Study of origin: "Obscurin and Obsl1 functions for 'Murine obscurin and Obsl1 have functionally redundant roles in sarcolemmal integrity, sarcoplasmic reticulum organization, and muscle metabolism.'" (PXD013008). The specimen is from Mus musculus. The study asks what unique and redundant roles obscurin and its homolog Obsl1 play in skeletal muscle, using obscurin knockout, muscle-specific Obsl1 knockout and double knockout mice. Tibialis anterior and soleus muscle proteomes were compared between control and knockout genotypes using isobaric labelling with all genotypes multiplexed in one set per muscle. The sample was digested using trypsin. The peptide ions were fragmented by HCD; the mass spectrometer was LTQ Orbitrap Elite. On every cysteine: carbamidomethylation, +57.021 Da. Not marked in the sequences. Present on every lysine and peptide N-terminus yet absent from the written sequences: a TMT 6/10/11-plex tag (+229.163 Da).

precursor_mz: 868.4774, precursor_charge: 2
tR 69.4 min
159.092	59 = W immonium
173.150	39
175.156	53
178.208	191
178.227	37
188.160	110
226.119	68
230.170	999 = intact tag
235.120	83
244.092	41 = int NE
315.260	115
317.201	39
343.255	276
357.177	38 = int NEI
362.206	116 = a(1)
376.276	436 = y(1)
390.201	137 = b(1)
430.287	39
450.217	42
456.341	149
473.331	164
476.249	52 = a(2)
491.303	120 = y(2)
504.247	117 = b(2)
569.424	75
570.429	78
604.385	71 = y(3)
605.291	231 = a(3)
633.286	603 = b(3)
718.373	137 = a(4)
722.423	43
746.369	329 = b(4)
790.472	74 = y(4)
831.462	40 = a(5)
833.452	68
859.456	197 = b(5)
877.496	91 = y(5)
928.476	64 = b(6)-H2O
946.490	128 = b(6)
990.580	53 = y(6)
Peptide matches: {"CNEIISWLDK": "firm"}
PTMs: only the fixed ones; Theoretical neutral mass: 1734.9380 Da; Precursor error: +1.3 ppm; Share of listed intensity explained: 71%; Protein match: Heat shock cognate 71 kDa protein (Hspa8, P63017); Protein positions: 574-583; Species: Mus musculus; Precursor neutral mass: 1734.940 Da; Order not shown by the fragments: none